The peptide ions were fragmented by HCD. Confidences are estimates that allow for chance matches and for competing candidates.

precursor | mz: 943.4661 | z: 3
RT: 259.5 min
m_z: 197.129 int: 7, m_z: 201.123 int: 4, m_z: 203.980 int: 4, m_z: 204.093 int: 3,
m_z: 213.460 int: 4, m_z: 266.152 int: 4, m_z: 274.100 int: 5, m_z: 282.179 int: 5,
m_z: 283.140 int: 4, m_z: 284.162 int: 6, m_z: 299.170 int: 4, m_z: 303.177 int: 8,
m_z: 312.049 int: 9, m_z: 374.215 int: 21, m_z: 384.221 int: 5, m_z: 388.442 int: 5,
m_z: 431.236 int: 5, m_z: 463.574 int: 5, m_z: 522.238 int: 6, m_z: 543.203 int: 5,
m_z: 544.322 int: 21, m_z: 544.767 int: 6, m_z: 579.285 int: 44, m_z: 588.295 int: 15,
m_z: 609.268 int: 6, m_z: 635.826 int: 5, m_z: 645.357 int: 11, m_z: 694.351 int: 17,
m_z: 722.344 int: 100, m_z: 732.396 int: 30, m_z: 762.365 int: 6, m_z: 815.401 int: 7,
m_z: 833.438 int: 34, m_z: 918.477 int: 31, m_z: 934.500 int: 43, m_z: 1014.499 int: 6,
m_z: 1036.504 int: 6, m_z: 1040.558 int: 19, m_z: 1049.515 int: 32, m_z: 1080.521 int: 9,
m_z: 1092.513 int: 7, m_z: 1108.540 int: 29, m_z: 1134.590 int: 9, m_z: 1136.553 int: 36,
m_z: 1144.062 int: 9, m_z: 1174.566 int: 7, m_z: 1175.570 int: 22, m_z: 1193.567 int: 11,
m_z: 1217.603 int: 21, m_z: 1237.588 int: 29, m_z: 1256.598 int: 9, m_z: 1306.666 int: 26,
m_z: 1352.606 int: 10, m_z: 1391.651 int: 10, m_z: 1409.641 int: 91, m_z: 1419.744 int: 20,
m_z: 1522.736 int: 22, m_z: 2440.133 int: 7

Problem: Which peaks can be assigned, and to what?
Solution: 303.177: y2 +QR | 374.215: y3 +A | 544.322: y5 +GL | 645.357: y6 +T | 732.396: y7 +S | 833.438: y8 +T | 934.500: y9 +T | 1049.515: y10 +D | 1136.553: y11 +S | 1237.588: y12 +T | 1352.606: y13 +D | 1409.641: y14 +G | 1522.736: y15 +L | 522.238: b4 | 609.268: b5 +S | 722.344: b6 +I | 918.477: b8 +PV | 1193.567: b11 +STS | 1306.666: b12 +L | 1419.744: b13 +L | 1092.513: b21^2+ | 1391.651: y14-H2O | 544.767: b10-H2O^2+ | 1175.570: b11-H2O | 588.295: b11-H2O^2+ | 694.351: a6 | 197.129: PV internal | 201.123: SI internal | 266.152: PVS-H2O internal | 274.100: GDT internal | 284.162: PVS internal

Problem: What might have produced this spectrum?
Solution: SRYDSIPVSTSLLGDTSDTTSTGLAQR (prob. 99%)

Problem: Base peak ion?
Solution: m/z 722.344 is due to b6, that is, the first 6 residues (SRYDSI), charge 1+.

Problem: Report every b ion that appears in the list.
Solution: b4, b5, b6, b8, b11, b12, b13 and b21.

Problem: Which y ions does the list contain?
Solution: y2, y3, y5, y6, y7, y8, y9, y10, y11, y12, y13, y14 and y15.